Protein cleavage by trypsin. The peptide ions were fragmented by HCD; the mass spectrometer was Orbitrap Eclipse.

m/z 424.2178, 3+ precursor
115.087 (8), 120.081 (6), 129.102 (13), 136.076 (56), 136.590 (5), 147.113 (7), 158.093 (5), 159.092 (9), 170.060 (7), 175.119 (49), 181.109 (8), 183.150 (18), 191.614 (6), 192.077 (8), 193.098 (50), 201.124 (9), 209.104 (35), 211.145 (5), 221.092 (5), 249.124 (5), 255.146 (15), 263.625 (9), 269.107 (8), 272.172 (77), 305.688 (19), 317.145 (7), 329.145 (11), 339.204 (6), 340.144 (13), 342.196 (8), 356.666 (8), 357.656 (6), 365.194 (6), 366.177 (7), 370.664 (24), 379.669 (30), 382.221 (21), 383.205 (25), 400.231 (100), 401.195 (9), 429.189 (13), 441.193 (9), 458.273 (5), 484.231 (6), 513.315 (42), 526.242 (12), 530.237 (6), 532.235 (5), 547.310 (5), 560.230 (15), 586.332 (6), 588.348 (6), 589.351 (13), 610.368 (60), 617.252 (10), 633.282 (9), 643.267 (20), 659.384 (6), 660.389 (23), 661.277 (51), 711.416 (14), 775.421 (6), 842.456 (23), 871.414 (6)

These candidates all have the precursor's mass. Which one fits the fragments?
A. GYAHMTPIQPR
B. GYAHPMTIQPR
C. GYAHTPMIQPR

The answer is A, GYAHMTPIQPR. Matched b and y ions per candidate: 15 for A, 13 for B and 11 for C.

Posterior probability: 0.99
Fragment ions:
mz,ion
136.076,imm(Y)
136.590,y2++
158.093,y1-NH3
175.119,y1
181.109,internal AH-CO
183.150,internal PI-CO
193.098,a2
209.104,internal AH
211.145,internal PI
221.092,b2
255.146,y2-NH3
269.107,internal HM
272.172,y2
305.688,y5++
339.204,internal PIQ
340.144,internal AHM
370.664,b7-H2O++
379.669,b7++
382.221,y3-H2O
383.205,y3-NH3
400.231,y3
401.195,a4
429.189,b4
441.193,internal AHMT
513.315,y4
532.235,a5
560.230,b5
610.368,y5
633.282,a6
643.267,b6-H2O
661.277,b6
711.416,y6
842.456,y7
871.414,b8